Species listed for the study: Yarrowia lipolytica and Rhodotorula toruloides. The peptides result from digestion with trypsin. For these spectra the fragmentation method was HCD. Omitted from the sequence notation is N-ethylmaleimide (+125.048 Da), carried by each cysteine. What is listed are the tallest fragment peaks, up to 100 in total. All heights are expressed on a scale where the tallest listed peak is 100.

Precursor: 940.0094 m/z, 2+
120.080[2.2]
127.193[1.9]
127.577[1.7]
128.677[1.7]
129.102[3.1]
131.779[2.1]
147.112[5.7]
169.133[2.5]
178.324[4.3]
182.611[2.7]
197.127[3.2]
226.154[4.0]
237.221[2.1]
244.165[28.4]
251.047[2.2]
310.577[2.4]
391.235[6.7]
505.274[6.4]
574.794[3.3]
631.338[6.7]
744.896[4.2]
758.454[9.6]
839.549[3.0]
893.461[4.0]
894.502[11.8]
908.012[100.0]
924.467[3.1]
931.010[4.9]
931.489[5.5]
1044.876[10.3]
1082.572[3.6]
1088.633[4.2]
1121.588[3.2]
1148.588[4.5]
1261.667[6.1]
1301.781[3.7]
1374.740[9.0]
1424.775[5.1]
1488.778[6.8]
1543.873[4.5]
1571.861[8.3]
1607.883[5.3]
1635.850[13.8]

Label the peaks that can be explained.
147.112 [y1 +K], 244.165 [y2 +P], 391.235 [y3 +F], 505.274 [y4 +N], 1088.633 [y9], 1301.781 [y11 +GR], 758.454 [y13++ +TI], 1148.588 [b10], 574.794 [b10++], 1261.667 [b11 +L], 631.338 [b11++], 1374.740 [b12 +I], 1488.778 [b13 +N], 744.896 [b13++], 1635.850 [b14 +F], 129.102 [y1-H2O], 226.154 [y2-H2O], 1571.861 [b14-CH4SO], 908.012 [prec-CH4SO++], 931.010 [prec-H2O++], 931.489 [prec-NH3++], 120.080 [F immonium]

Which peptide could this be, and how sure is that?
{"M[Oxidation]TDTIGRPIFLINFPK": "99%"}

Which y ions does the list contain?
y1, y2, y3, y4, y9, y11 and y13.

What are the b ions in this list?
b10, b11, b12, b13 and b14.

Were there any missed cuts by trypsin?
None were missed.